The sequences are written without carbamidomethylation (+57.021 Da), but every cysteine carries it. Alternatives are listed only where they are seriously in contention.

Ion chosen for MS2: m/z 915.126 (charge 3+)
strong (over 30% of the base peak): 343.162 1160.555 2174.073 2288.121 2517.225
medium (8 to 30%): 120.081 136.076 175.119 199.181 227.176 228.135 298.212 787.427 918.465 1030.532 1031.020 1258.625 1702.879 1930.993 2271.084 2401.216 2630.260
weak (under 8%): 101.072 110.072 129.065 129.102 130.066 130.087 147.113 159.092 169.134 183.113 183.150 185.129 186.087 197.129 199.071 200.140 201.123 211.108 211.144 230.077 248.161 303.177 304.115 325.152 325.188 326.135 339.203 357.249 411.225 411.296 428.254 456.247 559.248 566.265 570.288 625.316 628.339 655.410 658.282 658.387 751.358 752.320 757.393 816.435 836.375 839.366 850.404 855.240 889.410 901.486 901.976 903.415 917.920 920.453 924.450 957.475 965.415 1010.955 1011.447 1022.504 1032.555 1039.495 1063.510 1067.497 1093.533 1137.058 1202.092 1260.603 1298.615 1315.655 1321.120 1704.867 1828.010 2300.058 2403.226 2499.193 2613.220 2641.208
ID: INDINNEEVATRDDIIMEELLQR
ID confidence: confident
Competing matches: none
Modifications: none | Elemental formula: C114H191N33O43S | Calculated monoisotopic mass: 2742.3494 Da | Bonds covered: 15 of 22 | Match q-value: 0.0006 | From protein: Uncharacterized protein (Tb11.01.6610, Q381T8) | Residues: 309-331 | Taxon: Trypanosoma brucei | Residues whose order the peaks leave open: T11-I16, E19-L21
Assignments:
- 101.072: imm(Q)
- 175.119: y1
- 199.181: int(II-CO)
- 200.140: a2
- 211.108: b2-NH3
- 227.176: int(II)
- 228.135: b2
- 230.077: int(ND)
- 303.177: y2
- 325.152: b3-H2O
- 326.135: b3-NH3
- 343.162: b3
- 428.254: a4
- 456.247: b4
- 570.288: b5
- 658.387: y5
- 757.393: y12-NH3^2
- 787.427: y6
- 816.435: y13^2
- 901.486: y15^2
- 918.465: y7
- 957.475: y16-NH3^2
- 1030.532: y17^2
- 1258.625: y21^2
- 1315.655: y22^2
- 1702.879: y14
- 1930.993: y16
- 2174.073: y18
- 2271.084: y19-NH3
- 2288.121: y19
- 2401.216: y20
- 2499.193: y21-NH3
- 2613.220: y22-NH3
- 2630.260: y22

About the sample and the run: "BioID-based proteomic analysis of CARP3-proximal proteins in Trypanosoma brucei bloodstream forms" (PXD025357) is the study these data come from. The sample was sourced from Trypanosoma brucei. Sample conditions: material: cells; time: bloodstream form. Digestion enzyme: trypsin. The data come from Q Exactive. Fragments with a clear isotope pattern were recalculated as singly charged ions.